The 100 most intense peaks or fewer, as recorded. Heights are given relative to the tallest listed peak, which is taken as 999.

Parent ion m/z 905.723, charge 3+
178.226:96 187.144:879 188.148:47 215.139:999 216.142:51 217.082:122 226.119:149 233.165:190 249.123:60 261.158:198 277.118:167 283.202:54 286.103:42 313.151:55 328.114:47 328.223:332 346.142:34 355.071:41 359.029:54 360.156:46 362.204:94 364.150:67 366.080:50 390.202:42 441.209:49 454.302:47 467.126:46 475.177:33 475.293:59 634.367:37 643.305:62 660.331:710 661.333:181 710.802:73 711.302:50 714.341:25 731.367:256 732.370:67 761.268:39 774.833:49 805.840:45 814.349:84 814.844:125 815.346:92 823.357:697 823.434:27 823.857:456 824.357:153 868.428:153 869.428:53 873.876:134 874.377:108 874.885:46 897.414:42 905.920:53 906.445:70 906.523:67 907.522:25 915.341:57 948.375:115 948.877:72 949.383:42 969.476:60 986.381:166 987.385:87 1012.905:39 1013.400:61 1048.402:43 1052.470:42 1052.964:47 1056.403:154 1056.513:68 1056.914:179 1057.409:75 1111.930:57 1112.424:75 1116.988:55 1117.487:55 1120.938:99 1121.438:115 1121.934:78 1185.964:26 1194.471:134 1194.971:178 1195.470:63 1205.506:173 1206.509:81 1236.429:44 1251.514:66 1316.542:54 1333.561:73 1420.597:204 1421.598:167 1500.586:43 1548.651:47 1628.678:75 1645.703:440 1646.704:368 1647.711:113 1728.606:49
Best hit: TLIFESEC[Methylthio]TPQSQC[Methylthio]STHAPSNTNK
How sure: 99%
Chemical formula: C110H175N31O41S4; Monoisotopic mass: 2714.1445 Da; Matched intensity: 81%; Cleavages seen: 18 of 23; Order not fixed by the main ion series: T1-L2, E5-S6, P19-N21, N23-K24
Ion assignments:
261.158: y2
362.204: y3
660.331: y6
731.367: y7
868.428: y8
969.476: y9
1056.513: y10
1205.506: y11
1333.561: y12
1420.597: y13
710.802: y13²⁺
1548.651: y14
774.833: y14²⁺
1645.703: y15
823.357: y15²⁺
873.876: y16²⁺
948.375: y17²⁺
1012.905: y18²⁺
1120.938: y20²⁺
1194.471: y21²⁺
215.139: b2
328.223: b3
475.293: b4
643.305: y6-NH3
714.341: y7-NH3
1316.542: y12-NH3
1628.678: y15-NH3
814.349: y15-H2O²⁺
814.844: y15-NH3²⁺
1185.964: y21-NH3²⁺
187.144: a2
217.082: int. ES
226.119: int. PQ
249.123: int. FE-CO
277.118: int. FE
313.151: int. PQS
346.142: int. FES-H2O
364.150: int. FES
366.080: int. SEC[Methylthio]
390.202: int. IFE
441.209: int. PQSQ
467.126: int. SEC[Methylthio]T
188.148: a2 M+1
216.142: b2 M+1
661.333: y6 M+1
711.302: y13²⁺ M+1
732.370: y7 M+1
815.346: y15-NH3²⁺ M+1
823.857: y15²⁺ M+1
824.357: y15²⁺ M+2
869.428: y8 M+1
874.377: y16²⁺ M+1
874.885: y16²⁺ M+2
948.877: y17²⁺ M+1
949.383: y17²⁺ M+2
1013.400: y18²⁺ M+1
1121.438: y20²⁺ M+1
1121.934: y20²⁺ M+2
1194.971: y21²⁺ M+1
1195.470: y21²⁺ M+2
1206.509: y11 M+1
1421.598: y13 M+1
1646.704: y15 M+1
1647.711: y15 M+2

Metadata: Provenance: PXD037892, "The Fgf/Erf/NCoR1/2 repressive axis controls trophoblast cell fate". Biological source: Mus musculus. The sample: strain: TSGFP trophoblast stem cell line; material: trophoblast stem cells; genotype: Tbl1x-3xFlag overexpression; treatment: PD0325901; dose: 3 µM; extract: anti-FLAG co-immunoprecipitation of nuclear extract, on-bead digest; method: Orbitrap Fusion Lumos. The digestion used trypsin. Ion dissociation was performed by HCD.